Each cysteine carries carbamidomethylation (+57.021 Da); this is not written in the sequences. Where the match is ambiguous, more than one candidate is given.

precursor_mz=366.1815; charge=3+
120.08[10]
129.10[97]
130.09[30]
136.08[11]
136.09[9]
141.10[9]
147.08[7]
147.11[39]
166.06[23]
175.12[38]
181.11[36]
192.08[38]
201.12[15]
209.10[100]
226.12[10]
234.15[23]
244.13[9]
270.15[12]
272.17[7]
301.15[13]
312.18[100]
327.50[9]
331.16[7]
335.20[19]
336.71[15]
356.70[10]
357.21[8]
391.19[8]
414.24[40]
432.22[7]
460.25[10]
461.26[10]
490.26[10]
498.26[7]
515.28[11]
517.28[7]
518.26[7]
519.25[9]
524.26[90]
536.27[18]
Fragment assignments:
129.10	y1-H2O+
130.09	y1-NH3+
147.11	y1+
226.12	b2-H2O+
234.15	y2+
244.13	b2+
335.20	y3+
357.21	b3+
414.24	b4+
432.22	y4-NH3+
518.26	y5-H2O+
519.25	y5-NH3+
536.27	y5+
Candidate: KDLGM[Oxidation]SNTSK 0.99
Formula: C43H77N13O18S | Explained intensity: 34% | Measured neutral mass: 1095.523 Da | Order taken from the database: K1-D2, S6-N7

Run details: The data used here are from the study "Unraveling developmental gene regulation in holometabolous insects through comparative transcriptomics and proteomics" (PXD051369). organism=Bombyx mori. Experimental condition: material: whole animal; time: pupa, day 3 post-pupation; stage: pupa. For digestion, trypsin was used. Setup: Orbitrap Exploris 480, HCD.